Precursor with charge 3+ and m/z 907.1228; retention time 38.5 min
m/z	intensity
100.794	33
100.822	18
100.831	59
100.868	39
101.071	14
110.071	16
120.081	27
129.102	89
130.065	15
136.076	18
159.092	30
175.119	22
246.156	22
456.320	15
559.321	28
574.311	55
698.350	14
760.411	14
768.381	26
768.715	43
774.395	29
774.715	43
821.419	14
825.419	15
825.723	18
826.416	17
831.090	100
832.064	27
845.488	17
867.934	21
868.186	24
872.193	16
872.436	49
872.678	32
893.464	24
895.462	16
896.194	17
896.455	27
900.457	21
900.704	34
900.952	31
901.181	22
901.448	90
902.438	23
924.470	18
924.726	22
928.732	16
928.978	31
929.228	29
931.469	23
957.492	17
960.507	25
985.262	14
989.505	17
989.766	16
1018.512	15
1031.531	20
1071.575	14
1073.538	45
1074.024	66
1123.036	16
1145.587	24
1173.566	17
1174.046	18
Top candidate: LDKTAEAEGWLRRFPMEDWVGGR
Confidence in the match: uncertain
Measured neutral mass: 2718.347 Da
Interpreted peaks:
100.794	33	n/a
100.822	18	n/a
100.831	59	n/a
100.868	39	n/a
101.071	14	n/a
110.071	16	n/a
120.081	27	imm(F)
129.102	89	n/a
130.065	15	n/a
136.076	18	n/a
159.092	30	imm(W)
175.119	22	y1
246.156	22	n/a
456.320	15	n/a
559.321	28	n/a
574.311	55	y5
698.350	14	n/a
760.411	14	n/a
768.381	26	n/a
768.715	43	n/a
774.395	29	n/a
774.715	43	n/a
821.419	14	n/a
825.419	15	n/a
825.723	18	n/a
826.416	17	n/a
831.090	100	n/a
832.064	27	n/a
845.488	17	n/a
867.934	21	n/a
868.186	24	n/a
872.193	16	n/a
872.436	49	n/a
872.678	32	n/a
893.464	24	n/a
895.462	16	n/a
896.194	17	n/a
896.455	27	n/a
900.457	21	n/a
900.704	34	n/a
900.952	31	n/a
901.181	22	n/a
901.448	90	parent-NH3(3+)
902.438	23	n/a
924.470	18	n/a
924.726	22	n/a
928.732	16	n/a
928.978	31	n/a
929.228	29	n/a
931.469	23	y15(2+)
957.492	17	n/a
960.507	25	n/a
985.262	14	n/a
989.505	17	n/a
989.766	16	n/a
1018.512	15	n/a
1031.531	20	n/a
1071.575	14	n/a
1073.538	45	b18(2+)
1074.024	66	n/a
1123.036	16	y19-NH3(2+)
1145.587	24	n/a
1173.566	17	y20-NH3(2+)
1174.046	18	n/a

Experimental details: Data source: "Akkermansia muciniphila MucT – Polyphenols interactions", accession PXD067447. This sample is of Akkermansia muciniphila ATCC BAA-835 origin. The sample: strain: MucT (ATCC BAA-835); material: cells; medium: basal medium; treatment: vehicle control; time: 21 h. Digestion of the proteins employed trypsin. Measured on Orbitrap Exploris 480 (HCD).